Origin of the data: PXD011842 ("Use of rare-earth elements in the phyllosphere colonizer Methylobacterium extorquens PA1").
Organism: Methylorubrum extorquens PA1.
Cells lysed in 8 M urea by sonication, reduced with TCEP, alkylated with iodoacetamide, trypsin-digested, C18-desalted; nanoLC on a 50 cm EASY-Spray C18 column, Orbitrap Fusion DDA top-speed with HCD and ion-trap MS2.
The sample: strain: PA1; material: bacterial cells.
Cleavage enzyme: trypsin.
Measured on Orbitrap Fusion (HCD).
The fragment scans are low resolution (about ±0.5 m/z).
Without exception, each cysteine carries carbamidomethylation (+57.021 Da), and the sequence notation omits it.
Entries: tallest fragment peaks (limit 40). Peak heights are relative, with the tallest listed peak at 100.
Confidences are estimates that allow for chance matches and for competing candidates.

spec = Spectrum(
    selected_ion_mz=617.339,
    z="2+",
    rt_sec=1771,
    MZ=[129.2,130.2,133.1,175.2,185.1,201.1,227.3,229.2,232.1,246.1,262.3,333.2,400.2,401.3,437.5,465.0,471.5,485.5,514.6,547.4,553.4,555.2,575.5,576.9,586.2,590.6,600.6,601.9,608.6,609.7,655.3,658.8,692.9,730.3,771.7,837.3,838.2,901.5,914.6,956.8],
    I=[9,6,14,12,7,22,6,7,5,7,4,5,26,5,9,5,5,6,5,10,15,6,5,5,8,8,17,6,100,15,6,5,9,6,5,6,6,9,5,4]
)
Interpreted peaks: 175.2 [y(1)] | 262.3 [y(2)] | 333.2 [y(3)] | 553.4 [y(9)++] | 547.4 [b(4)] | 901.5 [b(7)] | 608.6 [prec-H2O++]
Top candidate: QFRDQIIASR (prob. 0.99)
Monoisotopic mass: 1232.6626 Da; Share of listed intensity explained: 37%; Cleavages seen: 5 of 9; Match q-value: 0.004; Neutral mass: 1232.663 Da